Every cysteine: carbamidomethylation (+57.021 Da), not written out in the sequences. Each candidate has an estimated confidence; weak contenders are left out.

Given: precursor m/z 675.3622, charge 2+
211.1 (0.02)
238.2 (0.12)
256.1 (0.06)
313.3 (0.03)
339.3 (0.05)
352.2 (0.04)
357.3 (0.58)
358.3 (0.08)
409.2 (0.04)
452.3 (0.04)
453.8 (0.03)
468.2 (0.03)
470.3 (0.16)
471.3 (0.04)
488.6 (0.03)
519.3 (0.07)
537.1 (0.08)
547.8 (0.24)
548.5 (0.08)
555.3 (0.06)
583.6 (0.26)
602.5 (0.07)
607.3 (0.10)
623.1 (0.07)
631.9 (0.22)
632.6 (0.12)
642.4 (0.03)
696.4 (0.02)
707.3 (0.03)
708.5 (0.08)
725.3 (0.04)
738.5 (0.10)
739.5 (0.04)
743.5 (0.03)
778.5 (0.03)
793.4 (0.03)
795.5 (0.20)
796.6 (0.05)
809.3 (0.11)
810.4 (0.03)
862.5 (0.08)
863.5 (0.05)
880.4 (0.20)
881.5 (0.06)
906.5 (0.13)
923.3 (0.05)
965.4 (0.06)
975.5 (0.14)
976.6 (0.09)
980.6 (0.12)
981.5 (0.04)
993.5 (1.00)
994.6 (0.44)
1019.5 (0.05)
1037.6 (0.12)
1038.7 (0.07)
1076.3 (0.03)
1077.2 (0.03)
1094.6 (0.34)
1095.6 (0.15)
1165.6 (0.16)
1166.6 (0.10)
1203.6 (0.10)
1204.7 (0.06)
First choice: SPAGGGQSTHLPLK
Chance of being right: 99%
Other contenders: none close
Mods: none | Molecular formula: C58H96N18O19 | Calculated mass: 1348.7099 Da | Error: -0.0 ppm | Matched intensity: 85% | Bond coverage: 11 of 13 | Protein match: Protein translocase subunit SecY (secY, P16336) | Protein's organism: Bacillus subtilis | Residues whose order the peaks leave open: G6-Q7, P12-L13
Matched peaks:
  238.2 b3-18
  256.1 b3
  313.3 b4
  339.3 y3-18
  352.2 b5-18
  357.3 y3
  358.3 y3 M+1
  409.2 b6-18
  452.3 y4-18
  470.3 y4
  471.3 y4 M+1
  519.3 y10^2
  547.8 y11^2
  555.3 b7
  583.6 y12^2
  607.3 y5
  631.9 y13^2
  642.4 b8
  708.5 y6
  725.3 b9-18
  743.5 b9
  778.5 y7-17
  795.5 y7
  796.6 y7 M+1
  862.5 b10-18
  880.4 b10
  881.5 b10 M+1
  906.5 y8-17
  975.5 b11-18
  976.6 b11-18 M+1
  980.6 y9
  981.5 y9 M+1
  993.5 b11
  994.6 b11 M+1
  1019.5 y10-18
  1037.6 y10
  1038.7 y10 M+1
  1094.6 y11
  1095.6 y11 M+1
  1165.6 y12
  1166.6 y12 M+1
  1203.6 b13
  1204.7 b13 M+1

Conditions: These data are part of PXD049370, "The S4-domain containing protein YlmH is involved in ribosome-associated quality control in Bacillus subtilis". Derived from Bacillus subtilis subsp. subtilis str. 168. The sample: strain: 168; material: cells; medium: LB; extract: anti-FLAG affinity pull-down, in-gel tryptic digest. The proteins were cleaved with trypsin. Measurements were performed with Q Exactive Plus as the instrument. Fragment tolerance: 0.5 m/z.